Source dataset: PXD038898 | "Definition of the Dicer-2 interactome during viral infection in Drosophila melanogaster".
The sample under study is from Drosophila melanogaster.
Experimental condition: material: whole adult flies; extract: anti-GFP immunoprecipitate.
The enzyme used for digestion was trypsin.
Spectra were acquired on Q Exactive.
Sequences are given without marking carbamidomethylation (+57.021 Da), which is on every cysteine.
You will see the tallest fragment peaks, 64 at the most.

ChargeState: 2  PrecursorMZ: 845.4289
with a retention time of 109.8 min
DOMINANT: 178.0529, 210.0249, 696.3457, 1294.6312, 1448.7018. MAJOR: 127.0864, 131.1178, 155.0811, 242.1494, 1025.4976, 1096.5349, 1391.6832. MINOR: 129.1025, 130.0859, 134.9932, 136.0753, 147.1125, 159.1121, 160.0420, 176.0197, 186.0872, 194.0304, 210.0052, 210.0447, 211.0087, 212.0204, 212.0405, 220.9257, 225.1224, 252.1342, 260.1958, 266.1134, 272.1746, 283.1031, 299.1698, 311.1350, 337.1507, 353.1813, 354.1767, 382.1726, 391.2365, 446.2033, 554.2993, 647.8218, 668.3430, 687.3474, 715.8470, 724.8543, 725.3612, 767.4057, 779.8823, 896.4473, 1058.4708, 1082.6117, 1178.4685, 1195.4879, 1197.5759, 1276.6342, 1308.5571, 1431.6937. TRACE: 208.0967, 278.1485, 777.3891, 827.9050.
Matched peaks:
- y(1), 147.1125
- y(2), 260.1958
- y(3), 391.2365
- y(4), 554.2993
- y(5), 668.3430
- y(6), 767.4057
- y(7), 896.4473
- y(8), 1025.4976
- y(9), 1096.5349
- y(10), 1197.5759
- y(11), 1294.6312
- y(11)(2+), 647.8218
- y(12), 1391.6832
- y(12)(2+), 696.3457
- y(13), 1448.7018
- y(13)(2+), 724.8543
- b(2), 242.1494
- b(3), 299.1698
- y(1)-18, 129.1025
- y(1)-17, 130.0859
- y(11)-18, 1276.6342
- y(12)-18(2+), 687.3474
- y(13)-17, 1431.6937
- y(13)-18(2+), 715.8470
- y(14)-18(2+), 779.8823
- b(2)-17, 225.1224
- internal-GP-28, 127.0864
- internal-GP, 155.0811
- internal-QG, 186.0872
- internal-GPP, 252.1342
- internal-GPPT, 353.1813
- immonium Y, 136.0753
- y(13)(2+) isotope, 725.3612
Top hit: LQGPPTAEEVNYMLK - firm
PTMs: none
Elemental formula: C75H120N18O24S
Precursor mass error: -0.7 ppm
Explained intensity: 62%
Stretches of unproven order: L1-Q2